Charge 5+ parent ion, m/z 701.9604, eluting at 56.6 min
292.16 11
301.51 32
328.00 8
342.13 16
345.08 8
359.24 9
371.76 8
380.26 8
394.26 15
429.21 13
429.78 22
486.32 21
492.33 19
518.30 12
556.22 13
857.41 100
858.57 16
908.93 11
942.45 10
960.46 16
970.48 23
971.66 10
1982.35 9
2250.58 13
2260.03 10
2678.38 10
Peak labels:
  359.24 y3+
  857.41 y8+
  429.21 y8++
  970.48 y9+
  908.93 y16++
  492.33 b4+
  394.26 b7++
  858.57 b8+
  429.78 b8++
  971.66 b9+
  486.32 b9++
  292.16 YK internal
  342.13 PDE internal
  556.22 PDEVD internal
Call: KLHIPVVAILDTNC(cam)DPDEVDYKIPGNDDAIR (very likely)
Mods: carbamidomethylation on C14 | Formula: C153H245N41O51S | Precursor error: +2.8 ppm | Explained intensity: 68% | Backbone bonds with an ion: 8 of 30 | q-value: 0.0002 | Protein: Small ribosomal subunit protein uS2 (rpsB, A0ABY6ICF2) | Residues: 179-209 | Species: Streptomyces peucetius | Observed mass: 3504.766 Da

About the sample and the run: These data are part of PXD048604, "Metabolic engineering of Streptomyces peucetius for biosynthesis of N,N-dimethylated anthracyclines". This one is from Streptomyces peucetius subsp. caesius. enzyme=trypsin. The measurements used Q Exactive HF as the mass spectrometer and HCD for fragmentation.